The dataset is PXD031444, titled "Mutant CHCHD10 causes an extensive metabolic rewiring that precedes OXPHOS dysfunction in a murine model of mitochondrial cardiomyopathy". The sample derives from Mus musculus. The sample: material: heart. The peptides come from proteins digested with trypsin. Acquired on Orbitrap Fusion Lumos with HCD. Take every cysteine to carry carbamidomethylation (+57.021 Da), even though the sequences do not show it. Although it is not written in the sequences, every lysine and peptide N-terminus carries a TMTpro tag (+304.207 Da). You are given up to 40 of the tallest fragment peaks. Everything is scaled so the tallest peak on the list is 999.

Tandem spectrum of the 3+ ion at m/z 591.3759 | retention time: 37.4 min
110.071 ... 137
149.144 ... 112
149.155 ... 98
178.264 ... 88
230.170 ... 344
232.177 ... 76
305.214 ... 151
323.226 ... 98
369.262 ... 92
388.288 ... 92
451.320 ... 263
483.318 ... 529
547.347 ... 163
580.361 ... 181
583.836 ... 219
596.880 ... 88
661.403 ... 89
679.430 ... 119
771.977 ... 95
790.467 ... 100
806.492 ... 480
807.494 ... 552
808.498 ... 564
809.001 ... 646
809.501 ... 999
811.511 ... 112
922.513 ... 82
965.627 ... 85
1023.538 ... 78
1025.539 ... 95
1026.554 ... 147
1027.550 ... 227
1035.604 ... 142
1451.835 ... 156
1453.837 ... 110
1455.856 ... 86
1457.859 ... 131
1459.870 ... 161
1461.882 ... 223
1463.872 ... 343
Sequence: KLDQVEK, 99%
Molecular formula: C61[13C]21H141N13[15N]6O22
Error: +1.9 ppm
Bonds covered: 6 of 6
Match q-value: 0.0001
Order not fixed by the main ion series: none
Annotated peaks:
  305.21 intact tag
  369.26 b(1)^2+
  451.32 y(1)
  483.32 b(3)^2+
  547.35 b(4)^2+
  580.36 y(2)
  596.88 b(5)^2+
  661.40 b(6)^2+
  679.43 y(3)
  790.47 y(4)-17
  807.49 y(4)
  808.50 y(4) isotope
  922.51 y(5)
  965.63 b(3)
  1035.60 y(6)